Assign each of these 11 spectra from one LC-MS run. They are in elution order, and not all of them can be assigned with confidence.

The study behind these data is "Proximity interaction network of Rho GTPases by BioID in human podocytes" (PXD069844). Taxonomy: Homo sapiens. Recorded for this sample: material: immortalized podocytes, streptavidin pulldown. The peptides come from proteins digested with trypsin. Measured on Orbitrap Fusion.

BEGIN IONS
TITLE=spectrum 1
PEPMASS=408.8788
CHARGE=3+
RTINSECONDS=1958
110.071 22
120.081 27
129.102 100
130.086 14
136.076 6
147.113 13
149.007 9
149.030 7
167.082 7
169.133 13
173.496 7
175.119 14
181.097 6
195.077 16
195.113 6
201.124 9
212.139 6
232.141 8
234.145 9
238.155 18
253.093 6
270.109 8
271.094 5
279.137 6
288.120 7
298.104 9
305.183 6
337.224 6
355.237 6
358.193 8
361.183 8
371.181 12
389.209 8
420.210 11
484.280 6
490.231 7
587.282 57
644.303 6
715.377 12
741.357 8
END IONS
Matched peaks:
m/z 147.113: y1 +K
m/z 234.145: y2 +S
m/z 305.183: y3 +A
m/z 420.210: y4 +D
m/z 279.137: y5^2+ +H
m/z 644.303: y6 +S
m/z 741.357: y7 +P
m/z 371.181: y7^2+
m/z 355.237: b3 +(+27.99)-VKV
m/z 484.280: b4 +E
m/z 129.102: y1-H2O
m/z 130.086: y1-NH3
m/z 238.155: b2-H2O
m/z 337.224: b3-H2O
m/z 110.071: imm(H)
Peptide: (+27.99)-VKVEPSHDASK
Probability correct: 0.85
Could also be: another sequence or form (confidence 0.15)
Precursor mass error: -0.0 ppm | Source protein: Filamin-A (FLNA, P21333) | Observed mass: 1223.615 Da | Order taken from the database: V1-V3

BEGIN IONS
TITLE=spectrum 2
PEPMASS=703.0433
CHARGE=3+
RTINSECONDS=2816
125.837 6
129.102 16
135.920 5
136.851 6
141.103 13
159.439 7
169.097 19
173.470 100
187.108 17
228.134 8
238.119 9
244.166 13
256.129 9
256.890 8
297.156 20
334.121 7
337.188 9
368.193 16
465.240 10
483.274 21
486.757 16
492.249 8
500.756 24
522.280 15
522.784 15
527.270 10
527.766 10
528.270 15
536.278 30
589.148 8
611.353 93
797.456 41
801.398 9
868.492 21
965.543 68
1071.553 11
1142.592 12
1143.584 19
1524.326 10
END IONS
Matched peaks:
m/z 244.166: y2 +PK
m/z 611.353: y6
m/z 797.456: y8 +SV
m/z 868.492: y9 +A
m/z 965.543: y10 +P
m/z 483.274: y10^2+
m/z 465.240: b8^2+
m/z 500.756: b9^2+ +A
m/z 1071.553: b10 +A
m/z 536.278: b10^2+
m/z 1142.592: b11 +A
m/z 129.102: y1-H2O
m/z 297.156: b3-H2O
m/z 492.249: b9-NH3^2+
m/z 527.270: b10-H2O^2+
m/z 527.766: b10-NH3^2+
m/z 141.103: internal AP-CO
m/z 169.097: internal AP
m/z 187.108: internal SV
m/z 238.119: internal PAS-H2O
m/z 256.129: internal PAS
m/z 368.193: internal PAQA
Peptide: AKDQTK(+58.01)AQAAAPASVPAQAPK
Probability correct: 0.30
Could also be: AK(+58.01)DQTKAQAAAPASVPAQAPK (confidence 0.10); another sequence or form (confidence 0.60)
Positional isomers that this scan does not fully resolve.
Observed mass: 2106.108 Da

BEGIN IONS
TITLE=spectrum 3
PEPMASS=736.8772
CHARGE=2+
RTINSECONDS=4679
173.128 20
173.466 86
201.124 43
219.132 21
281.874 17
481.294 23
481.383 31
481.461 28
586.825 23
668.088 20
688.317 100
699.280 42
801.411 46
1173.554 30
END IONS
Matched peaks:
m/z 688.317: y6
m/z 801.411: y7 +I
m/z 1173.554: y11
m/z 201.124: b2 +VT
m/z 173.128: a2
Peptide: VTVDTGVIPAS(+27.99)EEK
Probability correct: 0.35
Could also be: another sequence or form (confidence 0.65)
Observed mass: 1471.740 Da

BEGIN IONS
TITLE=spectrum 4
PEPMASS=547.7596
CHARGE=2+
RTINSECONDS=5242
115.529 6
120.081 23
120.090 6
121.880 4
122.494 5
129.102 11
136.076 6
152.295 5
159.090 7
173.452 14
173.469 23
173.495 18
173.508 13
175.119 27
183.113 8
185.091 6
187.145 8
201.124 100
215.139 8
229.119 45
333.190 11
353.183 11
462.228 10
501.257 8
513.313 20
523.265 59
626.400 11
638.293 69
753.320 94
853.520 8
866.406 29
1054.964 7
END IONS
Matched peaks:
m/z 175.119: y1 +R
m/z 523.265: y4 +SFN
m/z 638.293: y5 +N(+0.98)
m/z 753.320: y6 +D
m/z 866.406: y7 +I
m/z 229.119: b2 +DL
m/z 201.124: a2
m/z 120.081: imm(F)
Peptide: DLIDN(+0.98)SFNR
Probability correct: 0.98
Precursor mass error: +0.6 ppm | Source protein: pre-rRNA 2'-O-ribose RNA methyltransferase FTSJ3 (FTSJ3, Q8IY81) | Observed mass: 1093.505 Da | Order taken from the database: D1-L2, S6-N8

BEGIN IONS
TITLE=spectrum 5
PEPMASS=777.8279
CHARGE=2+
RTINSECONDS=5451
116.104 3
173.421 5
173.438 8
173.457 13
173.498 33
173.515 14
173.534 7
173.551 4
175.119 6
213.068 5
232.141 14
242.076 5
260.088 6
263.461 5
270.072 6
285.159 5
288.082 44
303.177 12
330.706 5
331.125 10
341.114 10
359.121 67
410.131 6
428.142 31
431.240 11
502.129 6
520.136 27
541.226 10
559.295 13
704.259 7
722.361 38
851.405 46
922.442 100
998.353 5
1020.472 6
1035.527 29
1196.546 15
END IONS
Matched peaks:
m/z 175.119: y1 +R
m/z 232.141: y2 +G
m/z 303.177: y3 +A
m/z 431.240: y4 +Q
m/z 559.295: y5 +Q
m/z 722.361: y6 +Y
m/z 851.405: y7 +E
m/z 922.442: y8 +A
m/z 1035.527: y9 +I
m/z 1196.546: y10 +C(+58.01)
m/z 288.082: b3 +(+27.99)-SGD
m/z 359.121: b4 +A
m/z 520.136: b5 +C(+58.01)
m/z 704.259: b7 +IA
m/z 270.072: b3-H2O
m/z 341.114: b4-H2O
m/z 502.129: b5-H2O
m/z 260.088: a3
m/z 331.125: a4
Peptide: (+27.99)-SGDAC(+58.01)IAEYQQAGR
Probability correct: 0.80
Could also be: S(+27.99)GDAC(+58.01)IAEYQQAGR (confidence 0.05); another sequence or form (confidence 0.15)
Positional isomers that this scan does not fully resolve.
Source protein: Bifunctional ligase/repressor BirA (birA, P06709) | Observed mass: 1553.641 Da

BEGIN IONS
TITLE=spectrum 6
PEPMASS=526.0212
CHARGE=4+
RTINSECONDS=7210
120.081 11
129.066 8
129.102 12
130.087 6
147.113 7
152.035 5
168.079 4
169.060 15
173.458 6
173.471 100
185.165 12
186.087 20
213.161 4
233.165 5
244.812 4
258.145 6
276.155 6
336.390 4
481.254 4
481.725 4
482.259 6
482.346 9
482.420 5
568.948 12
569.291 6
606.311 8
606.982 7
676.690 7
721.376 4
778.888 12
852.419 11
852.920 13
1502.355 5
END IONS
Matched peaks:
m/z 147.113: y1 +K
m/z 276.155: y2 +E
m/z 721.376: y11^2+
m/z 481.254: y11^3+
m/z 778.888: y12^2+ +D
m/z 852.419: y13^2+ +F
m/z 606.311: y14^3+ +L
m/z 186.087: b2 +GQ
m/z 129.102: y1-H2O
m/z 130.087: y1-NH3
m/z 258.145: y2-H2O
m/z 168.079: b2-H2O
m/z 169.060: b2-NH3
m/z 120.081: imm(F)
m/z 852.920: y13^2+ 13C
Peptide: GQVLFDK(+58.01)VC(+58.01)EHLNLLEK
Probability correct: 0.35
Could also be: another sequence or form (confidence 0.65)
Observed mass: 2100.056 Da

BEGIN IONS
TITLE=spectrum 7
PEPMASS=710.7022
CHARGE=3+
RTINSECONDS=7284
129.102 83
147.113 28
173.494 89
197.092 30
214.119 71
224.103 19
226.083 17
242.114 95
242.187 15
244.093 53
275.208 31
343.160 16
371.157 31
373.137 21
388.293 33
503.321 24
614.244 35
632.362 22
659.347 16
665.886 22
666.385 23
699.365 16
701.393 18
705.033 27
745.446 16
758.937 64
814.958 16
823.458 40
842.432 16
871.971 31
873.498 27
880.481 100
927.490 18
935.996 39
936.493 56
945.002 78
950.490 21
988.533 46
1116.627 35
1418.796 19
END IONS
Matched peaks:
m/z 147.113: y1 +K
m/z 275.208: y2 +K
m/z 388.293: y3 +L
m/z 503.321: y4 +D
m/z 632.362: y5 +E
m/z 745.446: y6 +L
m/z 873.498: y7 +Q
m/z 988.533: y8 +D
m/z 1116.627: y9 +K
m/z 665.886: y11^2+ +TL
m/z 758.937: y13^2+ +VS
m/z 823.458: y14^2+ +E
m/z 880.481: y15^2+ +N
m/z 945.002: y16^2+ +E
m/z 242.114: b2 +(+27.99)-NV
m/z 371.157: b3 +E
m/z 614.244: b5 +NE
m/z 129.102: y1-H2O
m/z 871.971: y15-NH3^2+
m/z 935.996: y16-H2O^2+
m/z 936.493: y16-NH3^2+
m/z 224.103: b2-H2O
m/z 214.119: a2
m/z 343.160: a3
m/z 705.033: p-NH3^3+
m/z 226.083: internal EN-H2O
m/z 242.187: internal LK
m/z 244.093: internal EN
m/z 373.137: internal ENE
m/z 666.385: y11^2+ 13C
Peptide: (+27.99)-NVENEVSTLKDQLEDLKK
Probability correct: 0.85
Could also be: another sequence or form (confidence 0.15)
Precursor mass error: -0.2 ppm | Source protein: Rho-associated protein kinase 1 (ROCK1, Q13464) | Observed mass: 2129.085 Da | Order taken from the database: N1-V2, V6-S7, T8-L9

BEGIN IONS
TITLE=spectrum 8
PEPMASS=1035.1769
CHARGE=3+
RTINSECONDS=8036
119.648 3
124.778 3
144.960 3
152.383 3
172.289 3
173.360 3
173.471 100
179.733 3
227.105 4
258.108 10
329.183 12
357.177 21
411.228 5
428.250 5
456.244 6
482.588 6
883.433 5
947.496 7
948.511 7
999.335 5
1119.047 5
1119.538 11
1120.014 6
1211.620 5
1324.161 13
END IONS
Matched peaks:
m/z 1119.047: y22^2+
m/z 1324.161: y26^2+
m/z 258.108: b3 +ADA
m/z 357.177: b4 +V
m/z 456.244: b5 +V
m/z 329.183: a4
m/z 428.250: a5
Peptide: ADAVVPELAPSEIAALAHSPEDAESALADSR at M+1
Probability correct: 0.60
Could also be: another sequence or form (confidence 0.40)
Observed mass: 3102.509 Da (M+1 peak)

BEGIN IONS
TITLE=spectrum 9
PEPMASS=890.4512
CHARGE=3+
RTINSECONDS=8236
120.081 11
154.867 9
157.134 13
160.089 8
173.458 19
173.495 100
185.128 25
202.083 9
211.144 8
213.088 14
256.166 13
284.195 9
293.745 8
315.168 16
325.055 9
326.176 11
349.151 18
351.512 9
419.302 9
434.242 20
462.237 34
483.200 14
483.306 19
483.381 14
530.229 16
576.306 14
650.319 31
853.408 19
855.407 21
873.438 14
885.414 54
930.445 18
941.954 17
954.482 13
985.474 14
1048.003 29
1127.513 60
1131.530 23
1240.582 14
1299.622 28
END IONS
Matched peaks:
m/z 873.438: y6
m/z 930.445: y7 +G
m/z 1131.530: y10 +GGS
m/z 1299.622: y12 +PA
m/z 650.319: y12^2+
m/z 256.166: b3 +AAL
m/z 941.954: y18-H2O^2+
Peptide: AALASQLLDQSALSPAGGSGPQTWWR at M+1
Probability correct: 0.25
Could also be: AALASQ(+0.98)LLDQSALSPAGGSGPQTWWR (confidence 0.15); AALASQLLDQ(+0.98)SALSPAGGSGPQTWWR (confidence 0.15); another sequence or form (confidence 0.45)
The 1 Da shift has two readings: isotope or deamidation.
Observed mass: 2668.332 Da (M+1 peak)

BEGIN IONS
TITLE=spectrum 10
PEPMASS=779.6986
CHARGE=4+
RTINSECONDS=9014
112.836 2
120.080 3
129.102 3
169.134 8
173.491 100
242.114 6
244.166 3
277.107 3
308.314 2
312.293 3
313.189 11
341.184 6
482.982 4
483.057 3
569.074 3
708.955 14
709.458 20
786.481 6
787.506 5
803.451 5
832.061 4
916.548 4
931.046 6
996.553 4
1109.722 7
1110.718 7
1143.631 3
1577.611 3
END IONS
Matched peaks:
m/z 244.166: y2 +PK
m/z 786.481: y7
m/z 1109.722: y10 +PIL
m/z 708.955: y13^2+ +PPL
m/z 242.114: b3 +SGP
m/z 341.184: b4 +V
m/z 996.553: b11
m/z 1143.631: b12 +F
m/z 129.102: y1-H2O
m/z 313.189: a4
m/z 120.080: imm(F)
m/z 709.458: y13^2+ 13C
m/z 1110.718: y10 13C
Peptide: SGPVPPPPPLGFLGGQNSPPLPILPFGLKPK
Probability correct: 0.90
Precursor mass error: +0.6 ppm | Source protein: Protein diaphanous homolog 3 (DIAPH3, Q9NSV4) | Observed mass: 3114.765 Da | Peptide ends: one end was not made by the enzyme | Order taken from the database: S1-P3, P5-G11, L13-S18, P19-L21, P22-L24, P25-K29, P30-K31

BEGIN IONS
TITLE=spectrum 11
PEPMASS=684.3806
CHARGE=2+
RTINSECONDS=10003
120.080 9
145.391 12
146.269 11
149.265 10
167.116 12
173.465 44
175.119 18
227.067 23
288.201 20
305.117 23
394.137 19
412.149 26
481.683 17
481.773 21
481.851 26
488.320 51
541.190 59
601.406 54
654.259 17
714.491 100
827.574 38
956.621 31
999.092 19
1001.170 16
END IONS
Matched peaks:
m/z 175.119: y1 +R
m/z 288.201: y2 +I
m/z 488.320: y4 +SL
m/z 601.406: y5 +L
m/z 714.491: y6 +L
m/z 827.574: y7 +I
m/z 956.621: y8 +E
m/z 227.067: b2 +EN(-17.03)
m/z 412.149: b4 +GQ
m/z 541.190: b5 +E
m/z 394.137: b4-H2O
Peptide: EN(-17.03)GQEILLSLIR
Probability correct: 0.70
Could also be: another sequence or form (confidence 0.30)
Observed mass: 1366.747 Da